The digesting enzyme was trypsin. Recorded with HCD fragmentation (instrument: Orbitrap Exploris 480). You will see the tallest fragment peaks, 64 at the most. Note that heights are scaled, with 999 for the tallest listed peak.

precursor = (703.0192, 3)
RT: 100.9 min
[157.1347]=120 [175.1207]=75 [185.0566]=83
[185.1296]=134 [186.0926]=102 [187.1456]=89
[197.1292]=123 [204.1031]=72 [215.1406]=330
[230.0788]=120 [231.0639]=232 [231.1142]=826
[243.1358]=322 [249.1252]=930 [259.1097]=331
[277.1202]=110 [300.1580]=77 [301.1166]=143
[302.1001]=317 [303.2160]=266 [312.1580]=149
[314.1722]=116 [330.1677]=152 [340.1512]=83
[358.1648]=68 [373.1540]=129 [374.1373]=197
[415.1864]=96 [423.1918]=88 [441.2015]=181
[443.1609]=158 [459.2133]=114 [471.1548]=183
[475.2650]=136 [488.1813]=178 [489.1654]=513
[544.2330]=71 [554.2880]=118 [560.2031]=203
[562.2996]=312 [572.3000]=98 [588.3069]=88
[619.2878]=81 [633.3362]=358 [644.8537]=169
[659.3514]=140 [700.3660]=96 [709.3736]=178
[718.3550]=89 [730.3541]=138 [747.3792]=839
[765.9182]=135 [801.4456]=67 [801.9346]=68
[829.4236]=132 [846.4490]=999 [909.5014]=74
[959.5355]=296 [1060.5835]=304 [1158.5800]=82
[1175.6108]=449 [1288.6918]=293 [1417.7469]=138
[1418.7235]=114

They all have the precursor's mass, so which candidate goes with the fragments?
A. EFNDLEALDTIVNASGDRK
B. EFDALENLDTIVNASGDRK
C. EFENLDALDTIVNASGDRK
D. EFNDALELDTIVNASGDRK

Answer: D (EFNDALELDTIVNASGDRK).

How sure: 0.99
Ions assigned: 303.2160 [y2], 475.2650 [y4], 562.2996 [y5], 633.3362 [y6], 747.3792 [y7], 846.4490 [y8], 959.5355 [y9], 1060.5835 [y10], 1175.6108 [y11], 588.3069 [y11++], 1288.6918 [y12], 644.8537 [y12++], 1417.7469 [y13], 709.3736 [y13++], 765.9182 [y14++], 277.1202 [b2], 730.3541 [y7-NH3], 829.4236 [y8-NH3], 1158.5800 [y11-NH3], 700.3660 [y13-H2O++], 259.1097 [b2-H2O], 373.1540 [b3-H2O], 374.1373 [b3-NH3], 488.1813 [b4-H2O], 489.1654 [b4-NH3], 560.2031 [b5-NH3], 249.1252 [a2], 157.1347 [internal-AL-CO], 185.1296 [internal-AL], 187.1456 [internal-TI-CO], 197.1292 [internal-TI-H2O], 215.1406 [internal-TI], 230.0788 [internal-ND], 243.1358 [internal-LE], 300.1580 [internal-DAL], 301.1166 [internal-NDA], 312.1580 [internal-LDT-H2O], 314.1722 [internal-ALE], 330.1677 [internal-LDT], 340.1512 [internal-ELD-H2O], 358.1648 [internal-ELD], 459.2133 [internal-ELDT]